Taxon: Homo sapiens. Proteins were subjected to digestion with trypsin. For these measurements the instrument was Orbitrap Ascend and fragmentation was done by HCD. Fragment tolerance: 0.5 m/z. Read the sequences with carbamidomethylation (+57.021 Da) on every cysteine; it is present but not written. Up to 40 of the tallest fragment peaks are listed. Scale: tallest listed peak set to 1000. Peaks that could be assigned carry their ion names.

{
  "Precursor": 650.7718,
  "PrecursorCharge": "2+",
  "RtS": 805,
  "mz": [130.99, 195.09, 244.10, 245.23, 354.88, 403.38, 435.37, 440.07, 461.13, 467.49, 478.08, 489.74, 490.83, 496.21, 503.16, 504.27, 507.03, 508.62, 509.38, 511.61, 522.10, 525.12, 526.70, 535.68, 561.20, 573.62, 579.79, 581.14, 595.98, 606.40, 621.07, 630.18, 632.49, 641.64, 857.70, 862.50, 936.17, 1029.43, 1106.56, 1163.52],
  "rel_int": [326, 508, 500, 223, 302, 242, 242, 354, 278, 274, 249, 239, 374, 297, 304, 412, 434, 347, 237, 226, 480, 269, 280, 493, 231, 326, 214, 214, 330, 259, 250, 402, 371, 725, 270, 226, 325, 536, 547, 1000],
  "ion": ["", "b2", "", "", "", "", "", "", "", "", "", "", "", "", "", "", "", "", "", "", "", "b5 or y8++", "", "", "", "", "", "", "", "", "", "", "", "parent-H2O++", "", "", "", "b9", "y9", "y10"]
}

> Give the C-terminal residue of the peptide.
Arginine, R.

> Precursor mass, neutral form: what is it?
The expression (m/z − 1.00728) × 2 evaluates to 1299.529 Da.

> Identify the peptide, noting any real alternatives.
  HGGICDCQTSR(+10.01) (prob. 98%)

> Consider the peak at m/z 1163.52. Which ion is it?
The identity of the m/z 1163.52 peak is y10: the last 10 residues (GGICDCQTSR), charge 1+.